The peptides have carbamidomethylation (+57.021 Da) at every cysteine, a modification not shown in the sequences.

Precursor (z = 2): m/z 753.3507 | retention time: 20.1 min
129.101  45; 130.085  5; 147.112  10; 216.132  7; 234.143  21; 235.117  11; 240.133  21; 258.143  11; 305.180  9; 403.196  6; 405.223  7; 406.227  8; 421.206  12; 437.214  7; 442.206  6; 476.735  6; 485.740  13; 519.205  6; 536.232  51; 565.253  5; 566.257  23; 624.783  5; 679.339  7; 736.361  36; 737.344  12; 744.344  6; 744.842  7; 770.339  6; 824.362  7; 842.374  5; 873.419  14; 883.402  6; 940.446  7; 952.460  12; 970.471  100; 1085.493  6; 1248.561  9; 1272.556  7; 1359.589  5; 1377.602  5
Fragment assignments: 129.101 is y1-H2O+, 130.085 is y1-NH3+, 147.112 is y1+, 216.132 is y2-H2O+, 234.143 is y2+, 235.117 is int. PH, 240.133 is b2-H2O+, 258.143 is b2+, 305.180 is y3+, 403.196 is b3-H2O+, 405.223 is int. PHGI, 406.227 is y4+, 421.206 is b3+, 437.214 is y8++, 476.735 is y9-H2O++, 485.740 is y9++, 519.205 is b4-NH3+, 536.232 is b4+, 565.253 is int. PHGIC, 566.257 is y5+, 624.783 is y11++, 679.339 is y6+, 736.361 is y7+, 744.344 is parent-H2O++, 744.842 is parent-NH3++, 770.339 is b6+, 873.419 is y8+, 940.446 is b8+, 952.460 is y9-H2O+, 970.471 is y9+, 1085.493 is y10+, 1248.561 is y11+, 1272.556 is b11+, 1359.589 is b12+, 1377.602 is y12+
Sequences that fit:
1) KEYDPHGICTASK	0.99
Modifications: only the fixed ones
Formula: C64H100N18O22S
Monoisotopic mass: 1504.6980 Da
Matched intensity: 93%
Bonds covered: 12 of 12
Source protein: Uncharacterized protein (Fjoh_0504, A5FMM2)
Organism: Flavobacterium johnsoniae
Measured neutral mass: 1504.687 Da

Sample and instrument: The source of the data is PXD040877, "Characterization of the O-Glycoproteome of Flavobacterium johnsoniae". Sampled organism(s): Flavobacterium johnsoniae UW101. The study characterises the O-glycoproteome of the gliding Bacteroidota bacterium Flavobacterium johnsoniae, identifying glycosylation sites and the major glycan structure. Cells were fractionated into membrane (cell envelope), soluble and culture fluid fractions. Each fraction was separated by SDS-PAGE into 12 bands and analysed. Sample details: strain: UW101; material: soluble fraction; extract: SDS-PAGE gel bands, trypsin digest. Enzymatic digestion was performed using trypsin. MS/MS acquired on Orbitrap Fusion Lumos.